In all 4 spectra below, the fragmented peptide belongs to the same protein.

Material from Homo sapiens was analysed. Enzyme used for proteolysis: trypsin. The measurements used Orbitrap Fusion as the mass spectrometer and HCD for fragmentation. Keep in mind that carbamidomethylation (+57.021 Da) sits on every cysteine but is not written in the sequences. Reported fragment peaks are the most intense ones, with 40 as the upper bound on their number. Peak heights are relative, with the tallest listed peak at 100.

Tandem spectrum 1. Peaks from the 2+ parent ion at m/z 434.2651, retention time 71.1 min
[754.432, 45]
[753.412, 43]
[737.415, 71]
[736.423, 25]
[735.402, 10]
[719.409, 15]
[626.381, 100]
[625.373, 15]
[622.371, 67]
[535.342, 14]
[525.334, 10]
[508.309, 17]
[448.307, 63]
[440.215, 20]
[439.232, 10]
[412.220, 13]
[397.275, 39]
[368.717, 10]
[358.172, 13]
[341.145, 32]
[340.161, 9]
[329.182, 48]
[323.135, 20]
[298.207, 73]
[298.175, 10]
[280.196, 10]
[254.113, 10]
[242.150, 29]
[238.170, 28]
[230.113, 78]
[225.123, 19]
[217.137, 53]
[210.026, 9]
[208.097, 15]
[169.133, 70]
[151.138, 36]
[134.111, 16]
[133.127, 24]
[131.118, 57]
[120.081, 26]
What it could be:
  LQTQVFK[+4.0251]: 0.99
What each peak is:
- 626.381: y5
- 230.113: internal QT
- 298.207: y2
- 737.415: y6-NH3
- 329.182: internal TQV
- 397.275: y3
- 151.138: y1
- 242.150: b2
- 120.081: immonium F
- 736.423: y6-H2O
- 133.127: y1-H2O
- 225.123: b2-NH3
- 508.309: y4-NH3
- 134.111: y1-NH3
- 358.172: internal QTQ
- 280.196: y2-H2O
- 525.334: y4
- 368.717: y6-H2O²⁺
- 340.161: internal QTQ-H2O

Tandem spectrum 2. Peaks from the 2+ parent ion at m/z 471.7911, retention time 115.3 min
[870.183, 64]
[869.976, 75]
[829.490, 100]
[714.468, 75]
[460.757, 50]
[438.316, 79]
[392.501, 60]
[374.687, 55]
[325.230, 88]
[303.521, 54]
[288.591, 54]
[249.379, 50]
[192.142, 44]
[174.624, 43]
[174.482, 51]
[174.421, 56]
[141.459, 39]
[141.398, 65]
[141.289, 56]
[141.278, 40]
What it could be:
  LDYILGLK[+8.0142]: 0.99
What each peak is:
- 829.490: y7
- 325.230: y3
- 438.316: y4
- 714.468: y6

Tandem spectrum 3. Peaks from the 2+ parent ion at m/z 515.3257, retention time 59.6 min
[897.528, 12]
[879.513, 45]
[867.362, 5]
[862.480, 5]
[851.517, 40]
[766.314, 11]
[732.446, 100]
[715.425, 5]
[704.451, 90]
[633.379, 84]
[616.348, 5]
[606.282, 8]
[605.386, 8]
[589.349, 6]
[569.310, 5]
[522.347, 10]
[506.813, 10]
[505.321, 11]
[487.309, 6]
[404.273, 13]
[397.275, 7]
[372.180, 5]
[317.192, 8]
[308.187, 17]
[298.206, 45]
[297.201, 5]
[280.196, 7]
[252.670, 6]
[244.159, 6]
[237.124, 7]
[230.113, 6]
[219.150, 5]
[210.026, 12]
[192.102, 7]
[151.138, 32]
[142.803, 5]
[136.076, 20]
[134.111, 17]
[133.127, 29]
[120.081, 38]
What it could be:
  R[+6.0201]LQTQVFK[+4.0251]: 0.99
What each peak is:
- 732.446: b6
- 704.451: a6
- 633.379: b5
- 879.513: b7
- 298.206: y2
- 851.517: a7
- 120.081: immonium F
- 151.138: y1
- 133.127: y1-H2O
- 308.187: b5-H2O²⁺
- 134.111: y1-NH3
- 404.273: b3
- 505.321: b4
- 506.813: parent-NH3²⁺
- 605.386: a5
- 317.192: b5²⁺
- 280.196: y2-H2O
- 397.275: y3
- 230.113: internal QT
- 487.309: b4-H2O
- 244.159: b4-H2O²⁺
- 616.348: b5-NH3
- 715.425: b6-NH3
- 862.480: b7-NH3

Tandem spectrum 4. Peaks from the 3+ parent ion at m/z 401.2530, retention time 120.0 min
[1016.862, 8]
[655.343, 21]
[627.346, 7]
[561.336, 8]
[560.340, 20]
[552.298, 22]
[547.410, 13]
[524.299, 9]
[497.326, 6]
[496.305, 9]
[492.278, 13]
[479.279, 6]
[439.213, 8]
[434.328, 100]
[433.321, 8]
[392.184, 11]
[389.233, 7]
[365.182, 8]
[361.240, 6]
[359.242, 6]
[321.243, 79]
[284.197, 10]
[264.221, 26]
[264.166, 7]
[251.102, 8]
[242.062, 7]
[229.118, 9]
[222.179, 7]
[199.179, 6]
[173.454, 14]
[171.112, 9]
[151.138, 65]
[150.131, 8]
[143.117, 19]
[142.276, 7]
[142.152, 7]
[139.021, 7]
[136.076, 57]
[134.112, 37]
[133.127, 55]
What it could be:
  MK[+4.0251]LDYILGLK[+4.0251]: 0.99
What each peak is:
- 434.328: y4
- 321.243: y3
- 151.138: y1
- 136.076: immonium Y
- 133.127: y1-H2O
- 134.112: y1-NH3
- 264.221: y2
- 655.343: b5
- 143.117: internal LG-CO
- 547.410: y5
- 492.278: b4
- 392.184: internal LDY
- 284.197: internal ILG
- 171.112: internal LG
- 229.118: internal LD
- 524.299: internal K[+4.0251]LDY
- 264.166: b2
- 627.346: a5
- 361.240: internal K[+4.0251]LD
- 359.242: b3-H2O

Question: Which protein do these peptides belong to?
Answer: Small ribosomal subunit protein uS4 (RPS9, P46781).

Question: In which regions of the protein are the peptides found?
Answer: MKLDYILGLK (92-101), LDYILGLK (94-101), RLQTQVFK (109-116), LQTQVFK (110-116).

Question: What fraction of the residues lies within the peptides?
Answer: 18/194 residues (9%).